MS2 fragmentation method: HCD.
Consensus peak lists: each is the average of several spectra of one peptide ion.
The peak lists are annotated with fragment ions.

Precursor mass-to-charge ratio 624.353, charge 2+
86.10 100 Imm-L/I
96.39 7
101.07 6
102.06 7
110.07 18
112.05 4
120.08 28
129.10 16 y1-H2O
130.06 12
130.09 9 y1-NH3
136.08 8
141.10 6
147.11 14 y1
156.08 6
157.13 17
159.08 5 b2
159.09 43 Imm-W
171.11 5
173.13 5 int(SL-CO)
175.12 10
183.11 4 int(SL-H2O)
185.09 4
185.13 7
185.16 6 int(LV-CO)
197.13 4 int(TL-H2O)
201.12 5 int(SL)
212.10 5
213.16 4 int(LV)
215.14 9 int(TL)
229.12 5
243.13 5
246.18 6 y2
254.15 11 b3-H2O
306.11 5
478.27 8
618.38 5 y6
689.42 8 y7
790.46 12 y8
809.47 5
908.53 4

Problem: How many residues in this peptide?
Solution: The peptide has 12 residues.

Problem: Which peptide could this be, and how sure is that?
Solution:
1. ASLWTAASTLVK: 0.99

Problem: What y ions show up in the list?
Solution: y1, y2, y6, y7 and y8.

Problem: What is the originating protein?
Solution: Lipid III flippase (wzxE, P0AAA7), residues 6 to 17.

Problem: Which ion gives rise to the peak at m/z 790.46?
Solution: The ion y8 accounts for m/z 790.46: the last 8 residues (TAASTLVK), charge 1+.